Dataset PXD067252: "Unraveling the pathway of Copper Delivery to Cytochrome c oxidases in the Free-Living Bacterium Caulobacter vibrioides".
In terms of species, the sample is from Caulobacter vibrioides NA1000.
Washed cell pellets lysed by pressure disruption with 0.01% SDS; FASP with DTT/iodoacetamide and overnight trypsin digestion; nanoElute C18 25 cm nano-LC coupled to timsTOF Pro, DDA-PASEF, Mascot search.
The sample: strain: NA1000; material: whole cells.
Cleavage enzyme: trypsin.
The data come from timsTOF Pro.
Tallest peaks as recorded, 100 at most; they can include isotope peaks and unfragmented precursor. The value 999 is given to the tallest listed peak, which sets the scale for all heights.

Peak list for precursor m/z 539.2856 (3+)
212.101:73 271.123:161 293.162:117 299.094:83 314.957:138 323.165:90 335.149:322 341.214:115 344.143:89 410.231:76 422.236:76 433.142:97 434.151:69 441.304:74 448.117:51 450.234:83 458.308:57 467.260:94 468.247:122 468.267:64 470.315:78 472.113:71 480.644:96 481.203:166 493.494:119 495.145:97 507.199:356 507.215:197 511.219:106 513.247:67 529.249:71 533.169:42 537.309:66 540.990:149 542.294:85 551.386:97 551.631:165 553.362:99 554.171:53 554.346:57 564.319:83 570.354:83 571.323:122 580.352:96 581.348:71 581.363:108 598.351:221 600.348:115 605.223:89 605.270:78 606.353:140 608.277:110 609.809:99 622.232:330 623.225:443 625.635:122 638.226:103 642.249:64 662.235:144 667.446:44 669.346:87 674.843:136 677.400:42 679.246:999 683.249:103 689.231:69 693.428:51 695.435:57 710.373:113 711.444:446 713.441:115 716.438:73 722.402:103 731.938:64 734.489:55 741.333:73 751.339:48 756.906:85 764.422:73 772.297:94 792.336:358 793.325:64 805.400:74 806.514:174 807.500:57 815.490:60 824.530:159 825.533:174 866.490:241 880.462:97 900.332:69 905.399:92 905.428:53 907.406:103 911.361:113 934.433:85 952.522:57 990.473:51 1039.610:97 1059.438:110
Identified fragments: y6 at 679.25, b6 at 711.44, y7 at 792.34, y4 at 507.20, y5 at 622.23, y2 at 335.15, b5 at 598.35, b7-H2O at 806.51, b7 at 824.53, y6-NH3 at 662.24, b4-NH3 at 468.25, y3-NH3 at 433.14, b5-H2O at 580.35, b4-H2O at 467.26, b7-NH3 at 807.50, y8 at 905.43, internal-DGDC[Carbamidomethyl] at 448.12, b6-H2O at 693.43
Candidates:
- EKLNIIIIGDGDC[Carbamidomethyl]R | 99%
Theoretical neutral mass: 1614.8399 Da
Intensity explained: 34%
Backbone bonds with an ion: 7 of 13
Protein match: Glycosyltransferase (CCNA_00466, A0A0H3C5G9)
Protein positions: 262-275
Organism: Caulobacter vibrioides
Neutral mass: 1614.835 Da
Residues the ladder does not order: E1-I5, G11-D12, C13-R14